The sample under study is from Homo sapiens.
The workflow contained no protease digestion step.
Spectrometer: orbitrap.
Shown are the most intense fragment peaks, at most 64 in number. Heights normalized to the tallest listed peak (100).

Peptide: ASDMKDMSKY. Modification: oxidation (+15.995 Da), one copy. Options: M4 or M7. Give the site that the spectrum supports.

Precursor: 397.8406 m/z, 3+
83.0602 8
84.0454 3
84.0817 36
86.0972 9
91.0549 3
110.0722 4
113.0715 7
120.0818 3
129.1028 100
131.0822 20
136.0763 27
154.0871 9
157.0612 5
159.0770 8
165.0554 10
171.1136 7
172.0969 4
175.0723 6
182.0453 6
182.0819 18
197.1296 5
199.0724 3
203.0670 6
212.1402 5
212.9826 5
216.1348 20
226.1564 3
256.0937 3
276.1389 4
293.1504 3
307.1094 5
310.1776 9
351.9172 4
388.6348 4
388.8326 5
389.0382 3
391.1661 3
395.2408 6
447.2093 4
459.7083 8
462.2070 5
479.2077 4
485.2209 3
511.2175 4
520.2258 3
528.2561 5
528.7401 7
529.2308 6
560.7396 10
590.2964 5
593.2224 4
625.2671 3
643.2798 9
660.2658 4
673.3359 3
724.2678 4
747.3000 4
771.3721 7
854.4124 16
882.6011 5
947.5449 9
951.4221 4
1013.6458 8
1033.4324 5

M4, not M7, is consistent with y4 at 528.2561, y5 at 643.2798 and y6 at 771.3721. It is on M4, making the peptide ASDM[Oxidation]KDMSKY.

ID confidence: confident
Ion assignments:
84.0817  K-NH3 immonium
131.0822  a2
136.0763  Y immonium
159.0770  b2
182.0819  y1
256.0937  b3-H2O
293.1504  y2-NH3
310.1776  y2
391.1661  internal-DM[Oxidation]K
459.7083  y7++
462.2070  internal-KDMS
511.2175  y4-NH3
528.2561  y4
528.7401  y9-CH4SO++
560.7396  y9++
625.2671  y5-H2O
643.2798  y5
771.3721  y6
854.4124  y7-CH4SO
1033.4324  y8